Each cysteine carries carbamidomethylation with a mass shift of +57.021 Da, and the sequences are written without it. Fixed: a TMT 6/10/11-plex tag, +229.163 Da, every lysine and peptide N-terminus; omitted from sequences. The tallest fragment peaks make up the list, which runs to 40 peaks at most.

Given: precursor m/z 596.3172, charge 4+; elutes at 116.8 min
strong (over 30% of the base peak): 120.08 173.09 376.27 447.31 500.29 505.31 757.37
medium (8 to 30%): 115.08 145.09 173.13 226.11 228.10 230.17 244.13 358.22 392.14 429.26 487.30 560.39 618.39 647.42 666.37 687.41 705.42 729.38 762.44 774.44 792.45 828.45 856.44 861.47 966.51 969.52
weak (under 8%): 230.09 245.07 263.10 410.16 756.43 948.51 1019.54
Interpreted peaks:
  447.31 y2
  500.29 b3
  376.27 y1
  120.08 imm. F
  757.37 b5
  856.44 b6
  429.26 b2
  230.17 intact tag
  969.52 b7
  647.42 y4
  358.22 b1
  762.44 y5
  560.39 y3
  828.45 a6
  392.14 int. FDE
  729.38 a5
  263.10 int. FD
  410.16 int. FFD
  245.07 int. DE
Ranking:
#1 QAAPCVLFFDELDSIAK (99%)
PTMs: only the fixed ones
Elemental formula: C103[13C]8H174N22[15N]2O31S
Calculated monoisotopic mass: 2381.2707 Da
Bonds covered: 11 of 16
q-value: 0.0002
Neutral mass: 2381.240 Da
Order taken from the database: P4-C5, F8-L12

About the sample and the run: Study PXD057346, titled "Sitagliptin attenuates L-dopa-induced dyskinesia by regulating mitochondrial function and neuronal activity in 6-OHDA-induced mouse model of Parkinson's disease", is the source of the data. Sample source (organism): Mus musculus. Sample details: run type: fraction series; material: striatum; mixed conditions: vehicle + L-dopa and sitagliptin + L-dopa; fraction: fraction 03. Digestion enzyme: trypsin. Spectra were acquired by HCD fragmentation; the instrument was Orbitrap Exploris 240.